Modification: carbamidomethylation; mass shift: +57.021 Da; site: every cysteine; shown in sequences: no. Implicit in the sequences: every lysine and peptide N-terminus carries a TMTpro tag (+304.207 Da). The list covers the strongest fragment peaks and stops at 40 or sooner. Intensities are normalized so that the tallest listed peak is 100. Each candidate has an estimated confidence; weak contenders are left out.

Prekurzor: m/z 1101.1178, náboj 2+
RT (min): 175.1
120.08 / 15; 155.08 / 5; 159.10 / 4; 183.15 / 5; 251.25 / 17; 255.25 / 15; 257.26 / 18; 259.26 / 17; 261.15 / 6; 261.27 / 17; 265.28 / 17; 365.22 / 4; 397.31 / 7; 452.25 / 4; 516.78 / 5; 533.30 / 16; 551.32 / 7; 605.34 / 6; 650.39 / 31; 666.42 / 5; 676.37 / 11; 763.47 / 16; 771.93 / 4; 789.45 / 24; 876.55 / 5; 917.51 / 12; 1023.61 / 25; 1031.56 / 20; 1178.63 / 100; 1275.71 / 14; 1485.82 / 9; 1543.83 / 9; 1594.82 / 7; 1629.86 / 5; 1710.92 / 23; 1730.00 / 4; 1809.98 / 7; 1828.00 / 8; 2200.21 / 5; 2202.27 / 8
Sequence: NWAIQNFPPLGSVVLLE
Estimated confidence: very high, 99%
Modifications: only the fixed ones | Monoisotopic mass: 2200.2217 Da | Intensity explained: 53% | Measured neutral mass: 2200.221 Da | Termini: one end was not made by the enzyme | Residues whose order the peaks leave open: N1-W2, P8-L10, G11-S12, L16-E17
Peak annotations: 1178.63 (b7), 1023.61 (y10), 789.45 (b4), 1710.92 (b13-18), 1031.56 (b6), 120.08 (imm(F)), 917.51 (b5), 676.37 (b3), 1485.82 (b10), 1828.00 (b14), 551.32 (PPLGSV internal), 1809.98 (b14-18), 261.15 (y2), 605.34 (b2), 1629.86 (b12), 452.25 (PPLGS internal), 365.22 (PPLG internal)

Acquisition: The sample originates from Cricetulus griseus. Recorded for this sample: run type: fraction series; strain: CHO-K1 GS; material: cells; extract: tryptic peptides, high pH reversed-phase fraction; fraction: fraction 4. Digestion enzyme: trypsin. These spectra were measured on timsTOF Pro.